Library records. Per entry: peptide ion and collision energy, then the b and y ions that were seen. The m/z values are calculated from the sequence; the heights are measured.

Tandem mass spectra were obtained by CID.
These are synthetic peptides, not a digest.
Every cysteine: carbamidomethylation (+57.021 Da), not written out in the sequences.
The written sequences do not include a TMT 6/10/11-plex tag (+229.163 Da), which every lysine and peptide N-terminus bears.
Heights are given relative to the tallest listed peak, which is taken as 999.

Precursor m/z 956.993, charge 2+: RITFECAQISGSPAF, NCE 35
334.176 60 = y_3, 386.271 20 = b_1
478.230 30 = y_5, 499.355 10 = b_2
565.262 50 = y_6, 600.403 30 = b_3
618.324 200 = b_8++, 674.866 170 = b_9++
678.346 90 = y_7, 718.382 130 = b_10++
747.471 140 = b_4, 790.409 340 = b_12++
806.404 40 = y_8, 838.935 130 = b_13++
874.454 999 = b_14++, 876.514 150 = b_5
877.441 30 = y_9, 1036.545 40 = b_6
1037.472 30 = y_10, 1107.582 40 = b_7
1166.515 20 = y_11, 1235.640 110 = b_8
1313.583 20 = y_12, 1348.724 150 = b_9
1435.756 40 = b_10, 1492.778 50 = b_11
1579.810 170 = b_12

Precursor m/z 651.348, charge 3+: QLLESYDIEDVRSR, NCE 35
209.630 10 = y_3++, 259.164 949 = y_4++
262.151 90 = y_2, 316.677 210 = y_5++
358.229 170 = b_1, 381.199 30 = y_6++
418.252 30 = y_3, 437.741 999 = y_7++
471.313 200 = b_2, 495.254 80 = y_8++
517.320 150 = y_4, 576.786 70 = y_9++
584.397 230 = b_3, 620.302 539 = y_10++
632.347 130 = y_5, 684.823 20 = y_11++
713.440 410 = b_4, 741.365 150 = y_12++
761.390 90 = y_6, 797.907 320 = y_13++
800.472 220 = b_5, 845.946 180 = b_12++
874.474 110 = y_7, 889.462 230 = b_13++
963.535 40 = b_6, 989.501 30 = y_8
1078.562 789 = b_7, 1191.646 30 = b_8
1320.688 50 = b_9, 1435.715 250 = b_10

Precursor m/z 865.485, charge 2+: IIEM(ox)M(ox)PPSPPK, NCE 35
343.254 222 = b_1, 376.276 444 = y_1
456.338 222 = b_2, 473.328 111 = y_2
570.381 999 = y_3, 585.381 333 = b_3
657.413 111 = y_4, 732.416 333 = b_4
754.466 222 = y_5, 879.452 333 = b_5
1160.589 444 = b_8

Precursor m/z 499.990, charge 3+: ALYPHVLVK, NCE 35
376.276 210 = y_1, 406.237 999 = b_5++
412.781 10 = y_5++, 414.291 20 = b_2
455.771 929 = b_6++, 461.308 40 = y_6++
475.344 370 = y_2, 512.313 190 = b_7++
561.847 160 = b_8++, 577.355 180 = b_3
588.428 719 = y_3, 674.407 70 = b_4
687.497 260 = y_4, 811.466 50 = b_5
824.556 20 = y_5

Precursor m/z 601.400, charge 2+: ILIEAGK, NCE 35
317.192 30 = y_4++, 343.254 599 = b_1
376.276 390 = y_1, 430.276 30 = y_6++
433.297 380 = y_2, 456.338 589 = b_2
504.334 529 = y_3, 569.422 599 = b_3
633.377 629 = y_4, 698.465 609 = b_4
746.461 629 = y_5, 769.502 240 = b_5
826.524 220 = b_6, 859.545 999 = y_6

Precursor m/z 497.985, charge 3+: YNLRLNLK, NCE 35
245.184 20 = y_2++, 358.747 50 = y_4++
376.276 999 = y_1, 388.734 769 = b_4++
393.234 170 = b_1, 436.798 240 = y_5++
445.276 60 = b_5++, 489.360 559 = y_2
493.340 190 = y_6++, 502.298 50 = b_6++
507.276 559 = b_2, 550.361 260 = y_7++
558.840 190 = b_7++, 603.403 440 = y_3
620.361 280 = b_3, 716.487 579 = y_4
776.462 30 = b_4, 872.588 90 = y_5
889.546 20 = b_5, 1003.589 20 = b_6

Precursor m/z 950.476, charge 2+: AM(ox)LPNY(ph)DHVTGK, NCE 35
301.207 150 = b_1, 376.276 350 = y_1
433.297 170 = y_2, 443.253 10 = y_6++
448.243 310 = b_2, 534.345 350 = y_3
561.327 270 = b_3, 564.768 10 = y_7++
621.789 60 = y_8++, 633.413 170 = y_4
634.273 100 = b_8++, 658.380 30 = b_4
670.316 90 = y_9++, 683.807 40 = b_9++
726.858 50 = y_10++, 734.331 70 = b_10++
762.841 60 = b_11++, 770.472 999 = y_5
772.422 120 = b_5, 800.376 180 = y_11++
885.499 340 = y_6, 1015.452 30 = b_6
1128.529 50 = y_7, 1130.479 679 = b_7
1242.572 140 = y_8, 1267.538 110 = b_8
1339.625 669 = y_9, 1366.606 230 = b_9
1452.709 160 = y_10, 1467.654 30 = b_10
1524.676 90 = b_11, 1599.744 30 = y_11

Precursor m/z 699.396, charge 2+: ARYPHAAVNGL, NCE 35
301.207 20 = b_1, 303.166 20 = y_3
427.745 200 = b_5++, 457.308 80 = b_2
463.264 400 = b_6++, 473.272 10 = y_5
498.782 909 = b_7++, 544.309 30 = y_6
548.317 470 = b_8++, 549.296 270 = y_10++
605.338 999 = b_9++, 620.372 170 = b_3
633.849 639 = b_10++, 681.368 210 = y_7
717.424 20 = b_4, 778.421 100 = y_8
854.483 150 = b_5, 925.521 80 = b_6
941.484 40 = y_9, 996.558 60 = b_7
1095.626 50 = b_8, 1097.585 40 = y_10

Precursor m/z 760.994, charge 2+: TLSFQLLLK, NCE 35
331.218 350 = b_1, 376.276 999 = y_1
444.302 370 = b_2, 489.360 939 = y_2
531.334 509 = b_3, 602.444 789 = y_3
678.402 330 = b_4, 715.528 639 = y_4
806.461 779 = b_5, 843.586 410 = y_5
919.545 839 = b_6, 990.655 480 = y_6
1032.629 909 = b_7, 1077.687 669 = y_7
1145.713 579 = b_8, 1190.771 410 = y_8

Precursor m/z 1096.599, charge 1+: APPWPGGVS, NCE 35
416.214 30 = y_5, 602.293 40 = y_6
681.392 150 = b_4, 699.346 10 = y_7
778.445 30 = b_5, 796.399 999 = y_8
835.466 10 = b_6, 892.488 30 = b_7
991.556 150 = b_8

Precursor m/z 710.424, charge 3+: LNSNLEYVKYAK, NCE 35
343.254 200 = b_1, 376.276 400 = y_1
447.313 366 = y_2, 457.297 133 = b_2
484.321 400 = y_4++, 533.855 333 = y_5++
544.329 100 = b_3, 610.376 733 = y_3
615.387 899 = y_6++, 658.372 333 = b_4
679.908 200 = y_7++, 736.450 67 = y_8++
760.448 699 = b_9++, 771.456 166 = b_5
793.471 200 = y_9++, 836.987 400 = y_10++
841.980 599 = b_10++, 877.498 533 = b_11++
894.009 999 = y_11++, 900.499 633 = b_6
967.634 333 = y_4, 1063.562 233 = b_7
1066.703 100 = y_5, 1162.631 166 = b_8
1229.766 67 = y_6, 1358.808 33 = y_7

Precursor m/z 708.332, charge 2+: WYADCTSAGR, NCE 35
390.210 20 = y_4, 416.250 180 = b_1
491.257 30 = y_5, 579.313 120 = b_2
650.350 130 = b_3, 651.288 969 = y_6
765.377 999 = b_4, 766.315 190 = y_7
837.352 150 = y_8, 925.408 60 = b_5
1000.415 420 = y_9, 1026.455 60 = b_6
1113.487 40 = b_7, 1184.524 70 = b_8
1241.546 110 = b_9

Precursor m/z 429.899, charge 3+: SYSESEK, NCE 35
188.642 50 = y_1++, 253.163 20 = y_2++
296.679 480 = y_3++, 317.202 50 = b_1
361.200 90 = y_4++, 376.276 839 = y_1
404.716 320 = y_5++, 480.266 749 = b_2
505.318 509 = y_2, 567.298 210 = b_3
592.350 999 = y_3, 696.340 290 = b_4
721.393 20 = y_4, 783.372 10 = b_5